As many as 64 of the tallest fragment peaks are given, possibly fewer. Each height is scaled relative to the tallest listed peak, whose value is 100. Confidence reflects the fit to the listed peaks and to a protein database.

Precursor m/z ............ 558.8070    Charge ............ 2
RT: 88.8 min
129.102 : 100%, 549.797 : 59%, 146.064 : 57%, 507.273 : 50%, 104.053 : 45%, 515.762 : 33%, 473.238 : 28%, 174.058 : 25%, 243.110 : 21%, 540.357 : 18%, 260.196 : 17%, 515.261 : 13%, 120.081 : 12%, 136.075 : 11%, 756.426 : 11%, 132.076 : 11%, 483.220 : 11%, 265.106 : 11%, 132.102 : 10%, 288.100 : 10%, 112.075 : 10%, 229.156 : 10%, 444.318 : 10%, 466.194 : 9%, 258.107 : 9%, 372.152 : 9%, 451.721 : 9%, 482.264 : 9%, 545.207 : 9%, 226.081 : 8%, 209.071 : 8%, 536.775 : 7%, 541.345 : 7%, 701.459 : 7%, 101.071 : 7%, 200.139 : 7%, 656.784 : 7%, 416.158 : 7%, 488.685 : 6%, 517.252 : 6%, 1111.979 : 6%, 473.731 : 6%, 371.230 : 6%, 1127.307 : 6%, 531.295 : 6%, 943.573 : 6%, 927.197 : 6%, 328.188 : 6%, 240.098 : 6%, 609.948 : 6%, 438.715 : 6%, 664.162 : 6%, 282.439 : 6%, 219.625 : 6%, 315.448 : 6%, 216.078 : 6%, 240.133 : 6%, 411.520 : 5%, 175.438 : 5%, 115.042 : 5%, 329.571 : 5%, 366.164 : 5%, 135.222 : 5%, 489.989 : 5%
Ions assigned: 101.071 (Imm-Q), 104.053 (Imm-M), 132.102 (y_1), 146.064 (a_1), 174.058 (b_1), 260.196 (y_2), 288.100 (b_2), 371.230 (internal EKL), 372.152 (internal NQE), 416.158 (b_3), 444.318 (y_4), 545.207 (b_4), 549.797 (p-H2O^2), 701.459 (y_6), 943.573 (y_8)
Leading candidate: [Acetyl]-MNQEKLAKL 99%
Modified residues: acetylation on the N-terminus
Calculated monoisotopic mass: 1115.6009 Da
Matched intensity: 33%
Cleavages seen: 7 of 8
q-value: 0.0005
Neutral mass: 1115.599 Da
Residues the ladder does not order: L6-A7

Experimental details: The material is from Homo sapiens. Recorded for this sample: material: peripheral blood mononuclear cells; clinical group: acute myeloid leukemia; extract: HLA-bound peptides (immunoprecipitation). No protease was added before measurement. Fragmented using HCD.